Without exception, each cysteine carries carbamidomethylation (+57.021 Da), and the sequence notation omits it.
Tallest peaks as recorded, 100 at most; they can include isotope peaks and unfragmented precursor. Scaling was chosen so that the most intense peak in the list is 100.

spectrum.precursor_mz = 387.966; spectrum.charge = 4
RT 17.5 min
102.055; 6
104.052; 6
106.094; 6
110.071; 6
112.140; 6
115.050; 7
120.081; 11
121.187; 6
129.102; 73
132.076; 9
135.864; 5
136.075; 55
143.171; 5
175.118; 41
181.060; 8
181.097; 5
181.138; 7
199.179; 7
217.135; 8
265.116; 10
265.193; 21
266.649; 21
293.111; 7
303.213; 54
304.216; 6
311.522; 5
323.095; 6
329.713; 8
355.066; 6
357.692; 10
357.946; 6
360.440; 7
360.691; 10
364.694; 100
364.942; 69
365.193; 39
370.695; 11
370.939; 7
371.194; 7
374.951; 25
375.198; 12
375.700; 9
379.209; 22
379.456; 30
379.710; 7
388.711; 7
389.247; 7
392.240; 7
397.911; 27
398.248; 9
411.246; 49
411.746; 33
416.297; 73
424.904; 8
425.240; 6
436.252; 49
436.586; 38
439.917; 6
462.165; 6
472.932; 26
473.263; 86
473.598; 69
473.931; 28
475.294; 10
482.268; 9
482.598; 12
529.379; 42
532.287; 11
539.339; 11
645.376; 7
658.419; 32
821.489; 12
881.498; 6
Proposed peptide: NQDNKKYEIIKR
Conf.: 0.99
Explained intensity: 40% | Protein match: NudC domain-containing protein 1 (NUDCD1, Q96RS6) | Position in protein: 212-223 | Neutral mass: 1547.835 Da | Residues whose order the peaks leave open: N1-Q2
Assignments: 102.06 [E immonium], 136.08 [Y immonium], 175.12 [y1], 265.12 [int YE-CO], 265.19 [y4^2+], 293.11 [int YE], 303.21 [y2], 304.22 [y2 M+1], 329.71 [y5^2+], 397.91 [y9^3+], 398.25 [y9^3+ M+1], 411.25 [y6^2+], 411.75 [y6^2+ M+1], 416.30 [y3], 436.25 [y10^3+], 436.59 [y10^3+ M+1], 475.29 [y7^2+], 529.38 [y4], 539.34 [y8^2+], 658.42 [y5], 821.49 [y6]

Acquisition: This one is from Homo sapiens. Experimental condition: extract: whole proteome; method: triplex SILAC (light/medium/heavy), basic reversed-phase fractionation, Q Exactive; silac mix: light lenalidomide 1 uM, medium lenalidomide 10 uM, heavy DMSO; fraction: 18. The peptides result from digestion with trypsin. Fragmentation by HCD.